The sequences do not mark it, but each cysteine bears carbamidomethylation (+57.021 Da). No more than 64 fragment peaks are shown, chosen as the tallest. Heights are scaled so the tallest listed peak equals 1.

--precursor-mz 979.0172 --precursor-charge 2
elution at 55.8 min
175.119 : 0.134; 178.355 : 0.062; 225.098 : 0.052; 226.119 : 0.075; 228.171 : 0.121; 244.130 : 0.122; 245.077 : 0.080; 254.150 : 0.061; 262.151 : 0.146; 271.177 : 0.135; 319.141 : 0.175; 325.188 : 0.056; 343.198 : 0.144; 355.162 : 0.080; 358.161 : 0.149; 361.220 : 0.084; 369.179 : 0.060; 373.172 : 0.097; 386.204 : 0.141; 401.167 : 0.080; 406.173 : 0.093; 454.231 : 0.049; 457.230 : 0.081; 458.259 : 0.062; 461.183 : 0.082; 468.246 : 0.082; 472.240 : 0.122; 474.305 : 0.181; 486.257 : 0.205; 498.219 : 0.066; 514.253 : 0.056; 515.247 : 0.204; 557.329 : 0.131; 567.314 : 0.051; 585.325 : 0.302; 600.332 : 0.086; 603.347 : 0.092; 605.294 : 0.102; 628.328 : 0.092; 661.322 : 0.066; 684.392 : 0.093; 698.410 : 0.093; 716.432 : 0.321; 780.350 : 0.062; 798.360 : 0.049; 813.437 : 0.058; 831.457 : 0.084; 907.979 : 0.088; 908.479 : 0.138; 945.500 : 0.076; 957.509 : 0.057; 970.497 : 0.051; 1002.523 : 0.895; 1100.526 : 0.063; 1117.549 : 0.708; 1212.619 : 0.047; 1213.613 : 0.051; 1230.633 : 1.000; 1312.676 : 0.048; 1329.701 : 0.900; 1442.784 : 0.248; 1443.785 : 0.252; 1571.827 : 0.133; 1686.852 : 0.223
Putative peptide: (+43.01)-VKDEIVLDGNDIELVSR (0.75); alternatively VK(+43.01)DEIVLDGNDIELVSR (0.15)
Positional isomers that this scan does not fully resolve.
Neutral mass: 1956.020 Da
Peaks accounted for, assuming the first:
m/z 1230.63: y11
m/z 1329.70: y12
m/z 1002.52: y9
m/z 1117.55: y10
m/z 716.43: y6
m/z 1443.79: y13 13C
m/z 1442.78: y13
m/z 1686.85: y15
m/z 486.26: int. KDEI
m/z 515.25: b4
m/z 474.31: y4
m/z 358.16: int. DEI
m/z 262.15: y2
m/z 386.20: b3
m/z 908.48: y16^2 13C
m/z 271.18: b2
m/z 175.12: y1
m/z 1571.83: y14
m/z 244.13: int. KD
m/z 373.17: int. KDE
m/z 603.35: y5
m/z 628.33: b5
m/z 907.98: y16^2
m/z 600.33: a5
m/z 361.22: y3
m/z 831.46: y7
m/z 457.23: int. DEIV
m/z 245.08: int. DE
m/z 355.16: int. KDE-H2O
m/z 945.50: y8
m/z 498.22: b4-NH3
m/z 1100.53: y10-NH3
m/z 254.15: b2-NH3
m/z 369.18: b3-NH3
m/z 1213.61: y11-NH3
m/z 970.50: precursor-NH3^2
m/z 1312.68: y12-NH3
m/z 1212.62: y11-H2O

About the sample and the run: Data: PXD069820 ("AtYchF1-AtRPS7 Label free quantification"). The origin of the sample is Arabidopsis thaliana. Label-free proteomics of Arabidopsis seedlings overexpressing AtYchF1 or AtRPS7 in their respective knockdown mutant backgrounds. Lines expressing interaction-deficient mutant forms are included to assess the functional significance of the YchF1–RPS7 interaction, with Columbia wild type as a control. Recorded for this sample: material: whole seedlings; time: 11 days old. Enzyme used for proteolysis: trypsin. Instrument = Orbitrap Fusion Lumos; fragmentation = HCD.